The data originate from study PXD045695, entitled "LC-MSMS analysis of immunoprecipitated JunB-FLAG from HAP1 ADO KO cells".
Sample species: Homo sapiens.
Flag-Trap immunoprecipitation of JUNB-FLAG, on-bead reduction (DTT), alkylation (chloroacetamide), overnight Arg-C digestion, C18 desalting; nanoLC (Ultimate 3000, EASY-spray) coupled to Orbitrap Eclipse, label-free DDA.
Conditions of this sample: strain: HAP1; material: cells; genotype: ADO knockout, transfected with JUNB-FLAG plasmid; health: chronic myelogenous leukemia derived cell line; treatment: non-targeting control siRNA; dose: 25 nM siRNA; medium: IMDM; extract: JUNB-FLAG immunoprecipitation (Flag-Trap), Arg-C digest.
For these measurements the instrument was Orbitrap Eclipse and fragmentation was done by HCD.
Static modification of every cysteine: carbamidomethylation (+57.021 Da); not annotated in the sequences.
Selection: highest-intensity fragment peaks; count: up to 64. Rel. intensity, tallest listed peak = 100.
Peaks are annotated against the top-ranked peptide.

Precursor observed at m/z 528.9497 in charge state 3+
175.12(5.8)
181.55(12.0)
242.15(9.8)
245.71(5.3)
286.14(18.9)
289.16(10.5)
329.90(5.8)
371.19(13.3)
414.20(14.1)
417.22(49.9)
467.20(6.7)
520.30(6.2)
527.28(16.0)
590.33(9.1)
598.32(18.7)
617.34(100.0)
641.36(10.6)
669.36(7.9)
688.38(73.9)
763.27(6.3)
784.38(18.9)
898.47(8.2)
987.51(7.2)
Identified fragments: y1 175.12, y2 289.16, y3 417.22, y5 617.34, y6 688.38, y9 987.51, b3 286.14, b4 414.20, b5 527.28, b6 598.32, b7 669.36, b8 784.38, y8-H2O 898.47, y12-H2O²⁺ 641.36, int LQ 242.15, int LAAD 371.19
Top candidate: DGLQLAADIASLQNR, probability 99%
Molecular formula: C66H113N21O24
Calculated mass: 1583.8267 Da
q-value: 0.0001
Taxon: Homo sapiens
Precursor neutral mass: 1583.827 Da